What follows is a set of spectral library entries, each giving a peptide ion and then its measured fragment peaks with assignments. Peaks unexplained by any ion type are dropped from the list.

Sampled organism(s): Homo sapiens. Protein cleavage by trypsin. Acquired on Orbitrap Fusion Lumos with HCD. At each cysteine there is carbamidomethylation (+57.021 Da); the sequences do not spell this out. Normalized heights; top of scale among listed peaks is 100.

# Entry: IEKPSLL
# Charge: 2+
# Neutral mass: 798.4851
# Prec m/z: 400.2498
84.081: 5 Imm-K-NH3
86.096: 100 Imm-L/I
102.055: 2 Imm-E
132.102: 13 y1
157.097: 2 int(PS-CO)
167.081: 4 int(PS-H2O)
173.128: 1 int(SL-CO)
185.092: 7 int(PS)
201.123: 3 int(SL)
215.139: 10 a2
226.155: 4 int(KP)
240.134: 5 int(EK-H2O)
243.134: 4 b2
245.186: 6 y2
258.145: 2 int(EK)
270.182: 1 y5-H2O++
280.166: 10 int(PSL-H2O)
298.176: 11 int(PSL)
313.188: 1 int(KPS)
332.218: 2 y3
353.219: 2 b3-H2O
371.229: 3 b3
411.260: 2 y4-H2O
426.271: 4 int(KPSL)
429.270: 27 y4
442.229: 2 int(EKPS)
527.318: 6 a5
537.302: 5 b5-H2O
539.356: 2 y5-H2O
555.313: 6 b5
557.365: 11 y5
650.383: 1 b6-H2O
668.395: 6 b6
686.405: 8 y6
//
P(correct): 90%
Not ruled out: LEKPSLL (prob. 5%)